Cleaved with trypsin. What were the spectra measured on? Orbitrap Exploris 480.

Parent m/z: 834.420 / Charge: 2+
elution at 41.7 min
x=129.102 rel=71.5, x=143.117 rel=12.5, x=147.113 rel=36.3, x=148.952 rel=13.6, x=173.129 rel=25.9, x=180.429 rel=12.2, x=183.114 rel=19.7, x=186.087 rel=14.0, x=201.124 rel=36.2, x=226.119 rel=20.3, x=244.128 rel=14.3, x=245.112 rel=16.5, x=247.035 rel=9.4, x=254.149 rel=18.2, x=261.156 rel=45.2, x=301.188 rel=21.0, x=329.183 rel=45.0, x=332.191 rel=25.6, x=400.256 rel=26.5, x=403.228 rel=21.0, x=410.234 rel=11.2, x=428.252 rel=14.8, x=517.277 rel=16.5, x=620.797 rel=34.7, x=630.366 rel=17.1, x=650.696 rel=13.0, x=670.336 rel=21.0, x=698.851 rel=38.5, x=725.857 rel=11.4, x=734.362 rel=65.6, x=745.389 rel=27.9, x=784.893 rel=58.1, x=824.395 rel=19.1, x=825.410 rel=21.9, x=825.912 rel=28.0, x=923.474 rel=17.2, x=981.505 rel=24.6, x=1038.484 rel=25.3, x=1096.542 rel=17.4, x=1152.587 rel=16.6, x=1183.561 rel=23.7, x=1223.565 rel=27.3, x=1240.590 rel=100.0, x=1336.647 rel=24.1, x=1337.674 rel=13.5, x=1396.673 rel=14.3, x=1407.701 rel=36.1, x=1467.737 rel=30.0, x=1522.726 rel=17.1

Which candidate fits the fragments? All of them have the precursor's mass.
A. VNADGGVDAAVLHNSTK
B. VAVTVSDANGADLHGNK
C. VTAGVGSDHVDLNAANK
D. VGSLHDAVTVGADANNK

Option C: VTAGVGSDHVDLNAANK. b and y ions matched to peaks: 2 for A, 4 for B, 26 for C and 5 for D.

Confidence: 99%
Interpreted peaks: {"147.113": "y1", "261.156": "y2", "332.191": "y3", "403.228": "y4", "517.277": "y5", "630.366": "y6", "745.389": "y7", "981.505": "y9", "1096.542": "y10", "1183.561": "y11", "1240.590": "y12", "620.797": "y12^2+", "670.336": "y13^2+", "1396.673": "y14", "698.851": "y14^2+", "1467.737": "y15", "734.362": "y15^2+", "784.893": "y16^2+", "201.124": "b2", "329.183": "b4", "428.252": "b5", "824.395": "b9", "923.474": "b10", "1038.484": "b11", "1336.647": "b14", "1407.701": "b15", "129.102": "y1-H2O", "244.128": "y2-NH3", "1223.565": "y12-NH3", "725.857": "y15-NH3^2+", "183.114": "b2-H2O", "254.149": "b3-H2O", "410.234": "b5-H2O", "173.129": "a2", "301.188": "a4", "400.256": "a5", "825.410": "parent-H2O^2+", "825.912": "parent-NH3^2+", "186.087": "internal NA"}